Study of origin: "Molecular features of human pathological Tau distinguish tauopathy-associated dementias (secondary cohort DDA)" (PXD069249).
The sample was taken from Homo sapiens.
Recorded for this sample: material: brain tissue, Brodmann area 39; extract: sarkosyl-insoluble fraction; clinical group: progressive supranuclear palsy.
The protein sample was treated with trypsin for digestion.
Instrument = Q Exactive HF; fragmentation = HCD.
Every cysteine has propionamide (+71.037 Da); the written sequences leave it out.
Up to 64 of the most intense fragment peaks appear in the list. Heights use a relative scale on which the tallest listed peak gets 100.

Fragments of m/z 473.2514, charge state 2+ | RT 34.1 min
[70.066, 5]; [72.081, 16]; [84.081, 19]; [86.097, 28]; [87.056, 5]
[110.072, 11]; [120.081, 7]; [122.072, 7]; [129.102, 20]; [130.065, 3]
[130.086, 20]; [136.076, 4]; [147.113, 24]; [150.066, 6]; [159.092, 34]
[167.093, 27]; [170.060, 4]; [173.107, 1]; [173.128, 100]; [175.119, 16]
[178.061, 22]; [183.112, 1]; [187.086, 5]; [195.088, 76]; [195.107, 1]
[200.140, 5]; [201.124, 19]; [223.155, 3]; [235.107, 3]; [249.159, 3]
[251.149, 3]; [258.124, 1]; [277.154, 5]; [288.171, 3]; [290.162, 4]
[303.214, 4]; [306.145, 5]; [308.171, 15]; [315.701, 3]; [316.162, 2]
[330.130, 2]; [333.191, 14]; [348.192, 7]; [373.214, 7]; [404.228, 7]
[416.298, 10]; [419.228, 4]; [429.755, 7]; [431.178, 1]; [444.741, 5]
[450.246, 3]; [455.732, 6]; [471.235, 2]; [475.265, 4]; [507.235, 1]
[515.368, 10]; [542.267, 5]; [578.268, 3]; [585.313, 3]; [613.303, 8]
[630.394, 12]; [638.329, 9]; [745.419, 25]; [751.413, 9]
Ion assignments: y1 = 147.113, y2 = 333.191, y3 = 404.228, y4 = 475.265, y5 = 638.329, y6 = 751.413, y7(2+) = 444.741, b2 = 195.088, b3 = 308.171, b4 = 471.235, b5 = 542.267, b6 = 613.303, y1-18 = 129.102, y1-17 = 130.086, y2-17 = 316.162, b3-18 = 290.162, a2 = 167.093, a6 = 585.313, internal-HL-28 = 223.155, internal-YA = 235.107, internal-LY-28 = 249.159, internal-HL = 251.149, internal-AW = 258.124, internal-LY = 277.154, internal-YAA = 306.145, internal-LYA = 348.192, internal-LYAA = 419.228, imm(K-17) = 84.081, imm(L/I) = 86.097, imm(H) = 110.072, imm(Y) = 136.076, imm(W) = 159.092
Best candidate: GHLYAAWK (99%)
Mods: none | Monoisotopic mass: 944.4868 Da | Matched intensity: 54% | Backbone bonds with an ion: 7 of 7 | Source protein: Hyaluronan and proteoglycan link protein 2 (HAPLN2, Q9GZV7) | Position in protein: 276-283 | Organism: Homo sapiens | Precursor neutral mass: 944.488 Da | Order taken from the database: none